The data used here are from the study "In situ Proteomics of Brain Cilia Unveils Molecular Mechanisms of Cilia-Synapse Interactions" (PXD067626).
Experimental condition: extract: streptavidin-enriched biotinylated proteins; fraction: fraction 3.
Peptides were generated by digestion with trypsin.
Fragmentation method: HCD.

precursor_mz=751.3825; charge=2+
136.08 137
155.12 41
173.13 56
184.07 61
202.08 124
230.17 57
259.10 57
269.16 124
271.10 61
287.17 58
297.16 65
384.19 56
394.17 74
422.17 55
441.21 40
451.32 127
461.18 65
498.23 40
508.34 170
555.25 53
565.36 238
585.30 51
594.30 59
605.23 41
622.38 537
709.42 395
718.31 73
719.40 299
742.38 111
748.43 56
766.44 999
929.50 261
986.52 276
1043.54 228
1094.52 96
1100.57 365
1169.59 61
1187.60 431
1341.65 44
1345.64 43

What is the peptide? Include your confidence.
GGSISGGGYGSGGGK[TMTpro] (prob. 99%)

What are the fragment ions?
y1 at 451.32 | y2 at 508.34 | y3 at 565.36 | y4 at 622.38 | y5 at 709.42 | y6 at 766.44 | y7 at 929.50 | y8 at 986.52 | y9 at 1043.54 | y10 at 1100.57 | y11 at 1187.60 | y11^2 at 594.30 | b3 at 202.08 | y6-H2O at 748.43 | y11-H2O at 1169.59 | y11-H2O^2 at 585.30 | b3-H2O at 184.07 | b4-H2O at 297.16 | b5-H2O at 384.19 | b6-H2O at 441.21 | b7-H2O at 498.23 | b8-H2O at 555.25 | b9-H2O at 718.31 | parent-H2O^2 at 742.38 | int. SGGG at 259.10 | immonium Y at 136.08

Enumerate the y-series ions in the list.
y1, y2, y3, y4, y5, y6, y7, y8, y9, y10 and y11.